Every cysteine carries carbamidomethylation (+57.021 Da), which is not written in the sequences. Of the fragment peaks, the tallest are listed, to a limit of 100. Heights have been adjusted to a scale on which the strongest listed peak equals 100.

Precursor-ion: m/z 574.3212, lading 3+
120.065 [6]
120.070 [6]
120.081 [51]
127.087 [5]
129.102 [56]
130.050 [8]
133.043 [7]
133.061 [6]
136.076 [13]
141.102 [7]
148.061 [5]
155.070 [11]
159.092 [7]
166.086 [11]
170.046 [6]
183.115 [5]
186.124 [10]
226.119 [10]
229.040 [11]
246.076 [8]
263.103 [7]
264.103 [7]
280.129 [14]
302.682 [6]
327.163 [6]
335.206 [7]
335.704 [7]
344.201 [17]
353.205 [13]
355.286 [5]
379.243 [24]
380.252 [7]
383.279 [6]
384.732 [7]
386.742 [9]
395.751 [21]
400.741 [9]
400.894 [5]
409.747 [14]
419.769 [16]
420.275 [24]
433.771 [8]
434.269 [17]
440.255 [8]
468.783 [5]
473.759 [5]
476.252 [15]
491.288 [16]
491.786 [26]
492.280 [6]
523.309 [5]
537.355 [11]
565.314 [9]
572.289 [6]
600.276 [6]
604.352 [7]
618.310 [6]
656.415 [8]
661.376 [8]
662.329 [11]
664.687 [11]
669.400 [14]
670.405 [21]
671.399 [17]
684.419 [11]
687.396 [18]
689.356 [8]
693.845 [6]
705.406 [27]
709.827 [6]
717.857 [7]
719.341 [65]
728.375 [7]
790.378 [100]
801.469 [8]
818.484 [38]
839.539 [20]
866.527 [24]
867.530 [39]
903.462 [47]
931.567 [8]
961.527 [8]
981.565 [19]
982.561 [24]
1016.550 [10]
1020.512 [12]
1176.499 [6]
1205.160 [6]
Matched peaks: 120.07 -> y1+ | 159.09 -> imm(W) | 302.68 -> b5++ | 327.16 -> internal-PQT | 344.20 -> b6-H2O++ | 353.21 -> b6++ | 379.24 -> b3+ | 400.74 -> b7-H2O++ | 409.75 -> b7++ | 476.25 -> y4+ | 604.35 -> b5+ | 662.33 -> y5+ | 687.40 -> b6-H2O+ | 705.41 -> b6+ | 719.34 -> y6+ | 790.38 -> y7+ | 801.47 -> b7-NH3+ | 818.48 -> b7+ | 903.46 -> y8+ | 931.57 -> b8+ | 1016.55 -> y9+
Peptide candidates: {"KIHPQTIIAGWREAT": "99%"}
Formula: C78H125N23O21; Theoretical neutral mass: 1719.9420 Da; Precursor mass error: -0.2 ppm; Matched intensity: 36%; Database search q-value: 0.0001; Protein: T-complex protein 1 subunit beta (CCT2, P78371); Species: Homo sapiens; Observed mass: 1719.942 Da; Residues the ladder does not order: K1-H3, P4-Q5, R12-A14

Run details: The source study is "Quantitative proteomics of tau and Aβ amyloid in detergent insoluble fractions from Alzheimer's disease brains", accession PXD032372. Source species: Homo sapiens. Sample conditions: material: frontal cortex; clinical group: Alzheimer's disease. Proteolysis: Lys-N. Setup: Orbitrap Eclipse, HCD.